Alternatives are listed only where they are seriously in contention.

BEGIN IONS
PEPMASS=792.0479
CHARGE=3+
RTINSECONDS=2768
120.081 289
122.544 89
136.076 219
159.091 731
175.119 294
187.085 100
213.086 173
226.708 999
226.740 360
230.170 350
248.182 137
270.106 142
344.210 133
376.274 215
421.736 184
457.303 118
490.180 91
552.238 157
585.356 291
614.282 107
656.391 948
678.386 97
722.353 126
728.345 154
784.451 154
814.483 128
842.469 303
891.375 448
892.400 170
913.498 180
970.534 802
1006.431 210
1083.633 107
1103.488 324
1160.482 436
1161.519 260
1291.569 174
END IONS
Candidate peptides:
  [+229.1629]-NLQAWAGLMGPDYNYFER, 99%
Share of listed intensity explained: 71%; Cleavages seen: 15 of 17; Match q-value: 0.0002; From protein: PLAT domain-containing protein 1 (PLAT1, O65660); Residues: 65-82
Fragment assignments: 175.12 is y1, 614.28 is y4, 728.35 is y5, 891.38 is y6, 1006.43 is y7, 1103.49 is y8, 552.24 is y8(2+), 1160.48 is y9, 1291.57 is y10, 344.21 is b1, 457.30 is b2, 585.36 is b3, 656.39 is b4, 842.47 is b5, 913.50 is b6, 970.53 is b7, 1083.63 is b8, 814.48 is a5, 213.09 is int(PD), 270.11 is int(GPD), 120.08 is imm. F, 136.08 is imm. Y, 159.09 is imm. W, 230.17 is intact tag

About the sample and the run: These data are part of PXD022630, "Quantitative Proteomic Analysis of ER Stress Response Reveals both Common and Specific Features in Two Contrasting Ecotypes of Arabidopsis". organism=Arabidopsis thaliana. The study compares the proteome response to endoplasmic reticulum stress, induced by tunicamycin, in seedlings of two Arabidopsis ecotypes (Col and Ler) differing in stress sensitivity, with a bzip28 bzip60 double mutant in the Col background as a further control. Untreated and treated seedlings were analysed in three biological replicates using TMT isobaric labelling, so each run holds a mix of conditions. Recorded for this sample: material: whole seedlings. Protease used: trypsin. Acquired on Q Exactive with HCD.